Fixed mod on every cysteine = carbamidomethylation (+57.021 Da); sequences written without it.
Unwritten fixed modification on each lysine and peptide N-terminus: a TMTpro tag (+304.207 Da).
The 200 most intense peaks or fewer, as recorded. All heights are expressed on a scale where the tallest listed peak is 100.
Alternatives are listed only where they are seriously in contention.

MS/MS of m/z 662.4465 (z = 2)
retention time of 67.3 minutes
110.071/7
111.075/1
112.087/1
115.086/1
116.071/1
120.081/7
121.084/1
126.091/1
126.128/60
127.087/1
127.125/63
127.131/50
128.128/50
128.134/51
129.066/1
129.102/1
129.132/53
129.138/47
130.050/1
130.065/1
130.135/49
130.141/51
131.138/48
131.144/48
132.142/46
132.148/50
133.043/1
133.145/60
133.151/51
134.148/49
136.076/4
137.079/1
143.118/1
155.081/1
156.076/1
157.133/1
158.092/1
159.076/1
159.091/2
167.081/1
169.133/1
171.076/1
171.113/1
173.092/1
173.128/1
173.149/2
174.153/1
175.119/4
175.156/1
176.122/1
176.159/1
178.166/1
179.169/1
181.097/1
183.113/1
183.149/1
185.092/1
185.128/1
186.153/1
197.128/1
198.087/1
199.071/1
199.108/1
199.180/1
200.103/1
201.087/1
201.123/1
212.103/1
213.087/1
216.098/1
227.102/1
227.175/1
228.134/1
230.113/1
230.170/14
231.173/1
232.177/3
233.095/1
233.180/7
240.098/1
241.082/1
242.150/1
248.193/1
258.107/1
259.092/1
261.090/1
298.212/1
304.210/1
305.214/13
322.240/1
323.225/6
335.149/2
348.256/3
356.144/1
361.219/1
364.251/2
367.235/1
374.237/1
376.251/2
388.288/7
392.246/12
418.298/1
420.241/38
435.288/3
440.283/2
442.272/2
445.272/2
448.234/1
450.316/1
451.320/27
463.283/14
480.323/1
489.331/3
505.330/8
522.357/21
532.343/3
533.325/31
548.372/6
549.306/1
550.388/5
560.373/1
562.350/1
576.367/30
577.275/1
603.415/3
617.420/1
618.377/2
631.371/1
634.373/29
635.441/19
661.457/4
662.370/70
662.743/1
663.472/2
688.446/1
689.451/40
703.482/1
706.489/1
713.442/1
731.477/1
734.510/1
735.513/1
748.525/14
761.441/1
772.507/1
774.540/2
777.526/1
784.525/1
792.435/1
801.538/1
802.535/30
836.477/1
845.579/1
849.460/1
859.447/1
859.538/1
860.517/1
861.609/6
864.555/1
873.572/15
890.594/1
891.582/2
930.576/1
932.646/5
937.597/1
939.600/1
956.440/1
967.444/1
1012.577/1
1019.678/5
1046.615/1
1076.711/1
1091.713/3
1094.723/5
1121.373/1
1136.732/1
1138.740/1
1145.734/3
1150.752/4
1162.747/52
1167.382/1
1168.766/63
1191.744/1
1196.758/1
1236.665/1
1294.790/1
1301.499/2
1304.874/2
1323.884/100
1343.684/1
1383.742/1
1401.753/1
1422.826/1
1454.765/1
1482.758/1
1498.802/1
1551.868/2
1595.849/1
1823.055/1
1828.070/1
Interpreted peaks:
- 126.128: tag reporter
- 127.125: tag reporter
- 127.131: tag reporter
- 128.128: tag reporter
- 128.134: tag reporter
- 129.132: tag reporter
- 129.138: tag reporter
- 130.135: tag reporter
- 130.141: tag reporter
- 131.138: tag reporter
- 131.144: tag reporter
- 132.142: tag reporter
- 132.148: tag reporter
- 133.145: tag reporter
- 133.151: tag reporter
- 134.148: tag reporter
- 298.212: int. ALL
- 305.214: tag ion
- 364.251: a1
- 392.246: b1
- 435.288: a2
- 445.272: b2-H2O
- 451.320: y1
- 463.283: b2
- 505.330: y2-NH3
- 522.357: y2
- 548.372: a3
- 576.367: b3
- 635.441: y3
- 661.457: a4
- 689.451: b4
- 748.525: y4
- 774.540: a5
- 784.525: b5-H2O
- 802.535: b5
- 845.579: a6
- 861.609: y5
- 873.572: b6
- 932.646: y6
- 1323.884: precursor
Suggested sequence: SALLLAK, 99%
Mods: only the fixed ones
Chemical formula: C49[13C]14H112N10[15N]4O15
Error: +0.1 ppm
Observed mass: 1322.878 Da

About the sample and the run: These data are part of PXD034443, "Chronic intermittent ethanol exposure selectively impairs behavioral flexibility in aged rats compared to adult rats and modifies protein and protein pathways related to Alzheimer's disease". Source species: Rattus norvegicus. Experimental condition: material: hippocampus; time: young adult (8 weeks old at start); tmt mix: ethanol gavage and water gavage rats; fraction: 21. Digestion was done with trypsin. The experiment used Q Exactive HF as its mass spectrometer.